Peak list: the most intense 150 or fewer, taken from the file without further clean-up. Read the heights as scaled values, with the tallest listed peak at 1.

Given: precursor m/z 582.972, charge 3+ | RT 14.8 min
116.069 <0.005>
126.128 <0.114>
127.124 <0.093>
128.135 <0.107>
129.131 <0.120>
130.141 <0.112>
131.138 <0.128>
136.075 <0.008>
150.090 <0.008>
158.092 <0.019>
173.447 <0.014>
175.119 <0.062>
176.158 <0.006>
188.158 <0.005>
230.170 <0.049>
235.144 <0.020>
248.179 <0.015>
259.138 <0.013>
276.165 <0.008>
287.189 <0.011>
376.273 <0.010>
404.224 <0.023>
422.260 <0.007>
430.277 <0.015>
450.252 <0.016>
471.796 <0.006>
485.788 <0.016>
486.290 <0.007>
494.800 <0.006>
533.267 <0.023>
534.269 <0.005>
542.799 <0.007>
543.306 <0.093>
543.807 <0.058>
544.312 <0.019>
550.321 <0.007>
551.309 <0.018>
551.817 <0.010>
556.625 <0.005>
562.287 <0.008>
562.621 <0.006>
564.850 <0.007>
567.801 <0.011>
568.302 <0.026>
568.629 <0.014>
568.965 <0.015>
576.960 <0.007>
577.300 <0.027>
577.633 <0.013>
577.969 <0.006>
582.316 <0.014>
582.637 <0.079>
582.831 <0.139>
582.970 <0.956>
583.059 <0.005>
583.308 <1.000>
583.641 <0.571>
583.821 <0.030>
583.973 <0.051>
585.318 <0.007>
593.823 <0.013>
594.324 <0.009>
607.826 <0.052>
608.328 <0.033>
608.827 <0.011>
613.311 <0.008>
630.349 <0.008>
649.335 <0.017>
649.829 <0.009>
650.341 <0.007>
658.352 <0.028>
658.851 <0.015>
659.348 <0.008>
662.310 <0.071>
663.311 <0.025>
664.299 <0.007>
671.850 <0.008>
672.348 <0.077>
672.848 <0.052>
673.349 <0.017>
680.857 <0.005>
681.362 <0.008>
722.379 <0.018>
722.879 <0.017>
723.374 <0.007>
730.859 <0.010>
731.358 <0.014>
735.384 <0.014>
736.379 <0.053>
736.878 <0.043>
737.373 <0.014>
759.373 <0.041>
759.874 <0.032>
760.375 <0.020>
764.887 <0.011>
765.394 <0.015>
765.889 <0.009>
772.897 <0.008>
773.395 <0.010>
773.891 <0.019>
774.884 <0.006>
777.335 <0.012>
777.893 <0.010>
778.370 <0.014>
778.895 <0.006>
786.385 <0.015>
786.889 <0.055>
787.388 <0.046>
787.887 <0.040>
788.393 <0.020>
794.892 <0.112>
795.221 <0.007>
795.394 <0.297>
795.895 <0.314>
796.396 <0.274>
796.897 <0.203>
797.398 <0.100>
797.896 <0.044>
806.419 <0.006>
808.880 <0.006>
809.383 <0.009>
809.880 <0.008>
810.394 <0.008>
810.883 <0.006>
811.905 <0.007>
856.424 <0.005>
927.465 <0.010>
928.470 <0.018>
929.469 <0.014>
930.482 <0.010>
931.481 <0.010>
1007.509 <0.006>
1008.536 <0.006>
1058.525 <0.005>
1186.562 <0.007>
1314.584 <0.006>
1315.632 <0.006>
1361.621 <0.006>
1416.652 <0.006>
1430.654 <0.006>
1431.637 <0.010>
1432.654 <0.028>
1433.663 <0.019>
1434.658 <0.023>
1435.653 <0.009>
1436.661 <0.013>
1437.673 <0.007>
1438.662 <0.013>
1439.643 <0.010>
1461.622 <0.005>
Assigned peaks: [(175.119, "y1"), (276.165, "y2"), (404.224, "y3"), (533.267, "y4"), (662.310, "y5"), (777.335, "y6"), (567.801, "y7++"), (649.335, "y8++"), (730.859, "y9++"), (287.189, "b1"), (450.252, "b2"), (613.311, "b3"), (485.788, "b4++"), (543.306, "b5++"), (607.826, "b6++"), (672.348, "b7++"), (736.379, "b8++"), (786.889, "b9++"), (158.092, "y1-NH3"), (259.138, "y2-NH3"), (777.893, "b9-H2O++"), (422.260, "a2"), (585.318, "a3"), (576.960, "precursor-H2O+++"), (577.300, "precursor-NH3+++"), (582.970, "precursor+++"), (765.394, "int(YK(tmt)DE)"), (136.075, "imm. Y"), (230.170, "cleaved tag"), (126.128, "reporter ion"), (127.124, "reporter ion"), (128.135, "reporter ion"), (129.131, "reporter ion"), (130.141, "reporter ion"), (131.138, "reporter ion"), (486.290, "b4++ isotope"), (534.269, "y4 isotope"), (543.807, "b5++ isotope"), (544.312, "b5++ 2nd isotope"), (577.633, "precursor-NH3+++ isotope"), (577.969, "precursor-NH3+++ 2nd isotope"), (583.308, "precursor+++ isotope"), (583.641, "precursor+++ 2nd isotope"), (583.973, "precursor+++ 3rd isotope"), (608.328, "b6++ isotope"), (608.827, "b6++ 2nd isotope"), (663.311, "y5 isotope"), (672.848, "b7++ isotope"), (673.349, "b7++ 2nd isotope"), (731.358, "y9++ isotope"), (736.878, "b8++ isotope"), (737.373, "b8++ 2nd isotope"), (787.388, "b9++ isotope"), (787.887, "b9++ 2nd isotope"), (788.393, "b9++ 3rd isotope")]
Possible peptides:
  (tmt)-GYYK(tmt)DEEQTR - 99%
PTMs: a TMT 6/10/11-plex tag on the N-terminus and a TMT 6/10/11-plex tag on K4
Molecular formula: C71[13C]8H121N17[15N]2O25
Theoretical neutral mass: 1745.8990 Da
Explained intensity: 64%
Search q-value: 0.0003
Residues the ladder does not order: none

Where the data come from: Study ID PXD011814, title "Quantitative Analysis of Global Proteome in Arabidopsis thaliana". Sample: Arabidopsis thaliana. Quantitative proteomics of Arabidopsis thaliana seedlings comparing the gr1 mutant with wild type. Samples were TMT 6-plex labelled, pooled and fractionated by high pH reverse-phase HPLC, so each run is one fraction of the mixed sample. Conditions of this sample: material: seedling. The protease used was trypsin. Precursors were fragmented using HCD; instrument: Q Exactive.